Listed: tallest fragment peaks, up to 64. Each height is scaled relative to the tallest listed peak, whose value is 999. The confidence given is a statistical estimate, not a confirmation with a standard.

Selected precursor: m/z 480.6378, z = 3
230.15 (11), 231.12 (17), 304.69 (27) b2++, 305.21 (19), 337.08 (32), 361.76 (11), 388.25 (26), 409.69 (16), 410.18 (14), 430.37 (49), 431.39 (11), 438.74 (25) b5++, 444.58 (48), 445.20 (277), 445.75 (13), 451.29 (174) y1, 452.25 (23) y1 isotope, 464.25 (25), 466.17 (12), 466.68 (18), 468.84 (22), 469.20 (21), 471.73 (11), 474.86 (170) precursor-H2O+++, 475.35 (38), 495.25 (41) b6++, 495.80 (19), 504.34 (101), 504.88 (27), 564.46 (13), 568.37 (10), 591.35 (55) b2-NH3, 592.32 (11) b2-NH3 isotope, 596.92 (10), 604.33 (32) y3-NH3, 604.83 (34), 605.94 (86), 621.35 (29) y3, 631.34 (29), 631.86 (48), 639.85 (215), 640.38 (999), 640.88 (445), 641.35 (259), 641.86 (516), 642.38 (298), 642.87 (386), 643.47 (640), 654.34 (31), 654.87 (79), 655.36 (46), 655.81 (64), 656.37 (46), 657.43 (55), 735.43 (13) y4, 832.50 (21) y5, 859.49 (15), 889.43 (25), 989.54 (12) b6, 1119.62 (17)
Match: [+304.2071]-RFPNGIK[+304.2071]
Confidence: fairly confident, 90%
Also possible: -
Modified residues: a TMTpro tag on the N-terminus and a TMTpro tag on K7
Chemical formula: C54[13C]14H112N14[15N]4O15
Calculated monoisotopic mass: 1438.8906 Da
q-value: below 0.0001
Measured neutral mass: 1438.892 Da
Residues the ladder does not order: R1-F2

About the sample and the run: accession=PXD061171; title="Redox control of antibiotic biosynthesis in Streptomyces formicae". The sample analysed here came from Streptomyces formicae. Recorded for this sample: material: whole-cell biomass; medium: SFM agar; time: 5 days growth. enzyme=trypsin. MS instrument: Orbitrap Eclipse | fragmentation: CID. Fragment tolerance: 0.5 m/z.